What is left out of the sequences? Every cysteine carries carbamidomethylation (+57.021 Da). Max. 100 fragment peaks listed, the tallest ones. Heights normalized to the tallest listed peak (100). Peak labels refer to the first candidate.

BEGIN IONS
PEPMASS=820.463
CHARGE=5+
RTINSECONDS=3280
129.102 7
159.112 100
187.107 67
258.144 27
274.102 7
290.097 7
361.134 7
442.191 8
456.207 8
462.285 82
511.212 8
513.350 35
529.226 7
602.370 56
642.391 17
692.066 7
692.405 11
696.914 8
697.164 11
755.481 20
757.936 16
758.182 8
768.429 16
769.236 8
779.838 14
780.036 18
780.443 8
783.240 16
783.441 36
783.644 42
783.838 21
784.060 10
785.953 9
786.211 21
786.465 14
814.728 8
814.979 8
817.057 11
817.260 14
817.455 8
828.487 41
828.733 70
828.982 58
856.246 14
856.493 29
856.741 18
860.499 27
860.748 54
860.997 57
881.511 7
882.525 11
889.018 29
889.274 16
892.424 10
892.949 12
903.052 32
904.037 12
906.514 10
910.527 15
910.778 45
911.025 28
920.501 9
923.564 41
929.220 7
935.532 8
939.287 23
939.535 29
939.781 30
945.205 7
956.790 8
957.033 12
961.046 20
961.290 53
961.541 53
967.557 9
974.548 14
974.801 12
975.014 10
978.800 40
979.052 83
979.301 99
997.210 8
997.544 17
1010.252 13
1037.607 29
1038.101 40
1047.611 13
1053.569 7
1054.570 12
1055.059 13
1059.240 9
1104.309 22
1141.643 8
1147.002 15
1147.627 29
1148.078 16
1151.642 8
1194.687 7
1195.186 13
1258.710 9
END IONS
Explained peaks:
513.350,y4
642.391,y5
755.481,y6
923.564,y8
462.285,y8^2+
903.052,y16^2+
602.370,y16^3+
1037.607,y19^2+
692.066,y19^3+
1047.611,y28^3+
1104.309,y30^3+
1147.002,y31^3+
783.240,y36^5+
187.107,b2
258.144,b3
1059.240,b30^3+
442.191,b5-18
529.226,b6-18
159.112,a2
817.057,p-17^5+
274.102,int(ASD)
290.097,int(SDS)
361.134,int(ASDS)
692.405,y19^3+ iso1
783.441,y36^5+ iso1
783.644,y36^5+ iso2
783.838,y36^5+ iso3
817.260,p-17^5+ iso1
817.455,p-17^5+ iso2
1038.101,y19^2+ iso1
Possible sequences:
1. SVASDSLQGLLQDARLEKLPGDLRVVVVTDPALEPKLR [high]
PTMs: none
Molecular formula: C180H309N51O57
Calculated mass: 4097.2848 Da
Share of listed intensity explained: 36%
Backbone bonds with an ion: 11 of 37
Observed mass: 4097.279 Da
Order not shown by the fragments: S1-V2, S4-L7, G9-L10, L11-L19, P20-D22, L23-D30, P31-A32, P35-R38

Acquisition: Species of origin: Homo sapiens. Protease: trypsin. Fragmentation was carried out by HCD.